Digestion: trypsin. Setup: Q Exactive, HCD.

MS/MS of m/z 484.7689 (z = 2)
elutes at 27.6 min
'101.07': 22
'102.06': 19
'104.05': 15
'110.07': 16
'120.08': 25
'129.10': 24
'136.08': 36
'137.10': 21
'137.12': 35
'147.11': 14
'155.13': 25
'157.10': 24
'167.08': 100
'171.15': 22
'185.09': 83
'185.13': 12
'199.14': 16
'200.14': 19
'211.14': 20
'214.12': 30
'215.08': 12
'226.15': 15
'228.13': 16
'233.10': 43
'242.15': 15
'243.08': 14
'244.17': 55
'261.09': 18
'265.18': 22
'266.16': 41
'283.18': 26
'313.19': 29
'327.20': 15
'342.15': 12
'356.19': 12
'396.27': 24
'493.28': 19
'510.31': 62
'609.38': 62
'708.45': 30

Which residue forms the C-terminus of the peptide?
Lysine [K].

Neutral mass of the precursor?
967.523 Da, obtained as 2 × (m/z − 1.00728).

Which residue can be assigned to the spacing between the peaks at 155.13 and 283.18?
Spacing 128.05 -> glutamine (Q), residue mass 128.06.

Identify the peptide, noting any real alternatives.
EMVVNLQK[Label:13C(6)15N(2)] [0.99]

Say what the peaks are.
101.07 -> Q immonium; 102.06 -> a1; 104.05 -> M immonium; 137.12 -> y1-H2O; 155.13 -> y1; 233.10 -> a2; 243.08 -> b2-H2O; 261.09 -> b2; 265.18 -> y2-H2O; 266.16 -> y2-NH3; 283.18 -> y2; 313.19 -> int VVN; 327.20 -> int VNL; 342.15 -> b3-H2O; 356.19 -> int NLQ; 396.27 -> y3; 493.28 -> y4-NH3; 510.31 -> y4; 609.38 -> y5; 708.45 -> y6

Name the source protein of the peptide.
TATA box-binding protein-associated factor RNA polymerase I subunit B (TAF1B, Q53T94), residues 448 to 455.

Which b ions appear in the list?
b2.

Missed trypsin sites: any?
Zero missed sites.

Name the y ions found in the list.
y1, y2, y3, y4, y5 and y6.